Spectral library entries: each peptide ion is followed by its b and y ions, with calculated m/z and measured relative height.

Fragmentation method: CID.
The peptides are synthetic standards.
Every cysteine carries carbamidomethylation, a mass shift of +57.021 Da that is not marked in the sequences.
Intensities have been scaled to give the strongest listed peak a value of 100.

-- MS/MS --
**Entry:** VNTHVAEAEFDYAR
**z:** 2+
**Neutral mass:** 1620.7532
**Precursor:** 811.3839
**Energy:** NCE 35
#ProductMz, RelativeIntensity [%], assignment
246.156, 1, y2
315.166, 1, b3
376.190, 1, b7^2
409.219, 14, y3
436.201, 1, y7^2
452.225, 13, b4
476.230, 1, b9^2
524.246, 6, y4
536.241, 1, y9^2
549.764, 1, b10^2
551.294, 29, b5
607.278, 1, b11^2
622.331, 9, b6
654.304, 20, y11^2
671.315, 12, y5
688.810, 1, b12^2
704.828, 21, y12^2
724.328, 1, b13^2
751.373, 12, b7
761.850, 7, y13^2
800.357, 10, y6
822.410, 4, b8
871.394, 25, y7
951.453, 8, b9
1000.437, 26, y8
1071.474, 100, y9
1098.521, 3, b10
1170.543, 33, y10
1213.548, 11, b11
1307.601, 5, y11
1376.612, 2, b12
1408.649, 2, y12
1447.649, 2, b13
1522.692, 1, y13

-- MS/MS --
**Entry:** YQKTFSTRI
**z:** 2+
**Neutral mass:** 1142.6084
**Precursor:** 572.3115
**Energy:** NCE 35
#ProductMz, RelativeIntensity [%], assignment
261.140, 1, b4^2
288.203, 2, y2
292.129, 49, b2
312.179, 1, y5^2
389.251, 3, y3
420.224, 10, b3
426.751, 45, y7^2
476.283, 17, y4
490.780, 7, y8^2
506.764, 28, b8^2
521.272, 15, b4
623.351, 43, y5
668.340, 4, b5
724.399, 100, y6
755.372, 1, b6
852.494, 81, y7
856.420, 1, b7
980.552, 1, y8
1012.521, 1, b8

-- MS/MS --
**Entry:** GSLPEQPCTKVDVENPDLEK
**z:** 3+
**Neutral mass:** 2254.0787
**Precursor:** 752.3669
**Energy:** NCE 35
#ProductMz, RelativeIntensity [%], assignment
258.145, 1, b3
276.155, 1, y2
301.163, 1, y5^2
355.198, 4, b4
358.185, 1, y6^2
389.239, 1, y3
422.706, 1, y7^2
472.240, 1, y8^2
484.240, 1, b5
504.266, 1, y4
549.766, 1, b10^2
579.288, 1, y10^2
599.300, 5, b11^2
601.319, 7, y5
612.299, 6, b6
643.335, 3, y11^2
656.814, 6, b12^2
693.859, 1, y12^2
706.348, 8, b13^2
709.352, 1, b7
715.362, 9, y6
770.869, 3, b14^2
773.875, 1, y13^2
822.401, 28, y14^2
827.891, 3, b15^2
844.405, 11, y7
869.382, 1, b8
876.417, 1, b16^2
886.430, 4, y15^2
933.931, 1, b17^2
943.473, 5, y8
950.951, 5, y16^2
970.430, 1, b9
999.478, 100, y17^2
1056.020, 2, y18^2
1058.500, 10, y9
1098.525, 1, b10
1099.536, 1, y19^2
1157.568, 1, y10
1197.593, 1, b11
1285.663, 1, y11
1312.620, 1, b12
1386.711, 1, y12
1411.689, 1, b13
1546.742, 1, y13
1654.774, 1, b15

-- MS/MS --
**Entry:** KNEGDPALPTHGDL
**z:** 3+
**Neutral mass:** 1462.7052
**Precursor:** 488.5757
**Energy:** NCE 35
#ProductMz, RelativeIntensity [%], assignment
215.108, 1, b4^2
221.108, 1, y4^2
243.145, 1, b2
247.129, 1, y2
272.622, 1, b5^2
304.150, 1, y3
320.158, 38, y6^2
321.148, 14, b6^2
356.667, 16, b7^2
372.188, 1, b3
376.701, 17, y7^2
412.219, 1, y8^2
413.209, 66, b8^2
429.209, 1, b4
441.209, 1, y4
460.745, 7, y9^2
461.735, 3, b9^2
512.259, 1, b10^2
518.259, 1, y10^2
542.257, 1, y5
544.236, 5, b5
580.788, 1, b11^2
609.299, 1, b12^2
639.310, 100, y6
641.289, 7, b6
666.813, 36, b13^2
712.326, 47, b7
752.394, 11, y7
823.431, 1, y8
825.410, 18, b8
920.484, 1, y9
922.463, 1, b9
1035.510, 1, y10
1092.532, 1, y11

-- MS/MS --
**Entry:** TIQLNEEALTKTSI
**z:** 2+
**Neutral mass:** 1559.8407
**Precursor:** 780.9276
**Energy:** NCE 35
#ProductMz, RelativeIntensity [%], assignment
219.134, 1, y2
320.182, 16, y3
343.198, 15, b3
367.226, 1, y7^2
448.277, 76, y4
456.282, 16, b4
496.269, 51, y9^2
549.324, 61, y5
553.290, 38, y10^2
570.325, 9, b5
621.340, 28, b11^2
662.408, 90, y6
671.864, 53, b12^2
673.862, 100, y12^2
699.367, 38, b6
715.380, 84, b13^2
733.445, 25, y7
828.410, 13, b7
862.488, 15, y8
899.447, 23, b8
991.531, 10, y9
1012.531, 30, b9
1105.573, 23, y10
1113.579, 56, b10
1218.658, 19, y11
1241.674, 42, b11
1342.721, 52, b12
1346.716, 16, y12
1429.753, 1, b13

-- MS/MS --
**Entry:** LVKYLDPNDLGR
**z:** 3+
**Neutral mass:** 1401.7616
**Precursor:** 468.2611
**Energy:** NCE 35
#ProductMz, RelativeIntensity [%], assignment
173.116, 1, y3^2
175.119, 1, y1
213.160, 15, b2
230.629, 1, y4^2
232.140, 6, y2
287.651, 1, y5^2
309.205, 2, b5^2
336.177, 95, y6^2
341.255, 1, b3
345.224, 11, y3
366.718, 23, b6^2
393.691, 27, y7^2
415.245, 4, b7^2
450.233, 2, y8^2
460.251, 15, y4
504.318, 1, b4
529.779, 9, b9^2
531.764, 3, y9^2
574.294, 6, y5
586.322, 6, b10^2
595.812, 100, y10^2
617.402, 15, b5
645.346, 9, y11^2
671.347, 14, y6
732.429, 38, b6
786.374, 2, y7
829.482, 1, b7
899.458, 1, y8
943.525, 1, b8
1058.552, 1, b9
1062.521, 1, y9

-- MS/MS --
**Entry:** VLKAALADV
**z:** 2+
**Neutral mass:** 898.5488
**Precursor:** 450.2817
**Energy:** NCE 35
#ProductMz, RelativeIntensity [%], assignment
118.086, 1, y1
206.650, 1, b4^2
213.160, 32, b2
233.113, 35, y2
242.168, 1, b5^2
298.710, 1, b6^2
304.150, 14, y3
334.229, 1, b7^2
341.255, 5, b3
344.205, 1, y7^2
391.742, 65, b8^2
400.747, 1, y8^2
412.292, 4, b4
417.234, 18, y4
483.329, 20, b5
488.271, 2, y5
559.309, 14, y6
596.413, 33, b6
667.450, 52, b7
687.404, 100, y7
782.477, 47, b8
800.488, 8, y8

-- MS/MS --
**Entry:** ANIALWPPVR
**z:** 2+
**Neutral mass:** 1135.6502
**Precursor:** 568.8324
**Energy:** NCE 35
#ProductMz, RelativeIntensity [%], assignment
175.119, 1, y1
186.087, 3, b2
274.187, 1, y2
299.171, 7, b3
370.208, 9, b4
371.240, 3, y3
384.232, 1, y6^2
419.750, 1, y7^2
468.293, 100, y4
476.292, 5, y8^2
483.293, 31, b5
533.314, 1, y9^2
654.372, 52, y5
669.372, 57, b6
766.425, 2, b7
767.456, 19, y6
838.493, 16, y7
863.477, 1, b8
951.577, 2, y8
962.546, 4, b9
1065.620, 1, y9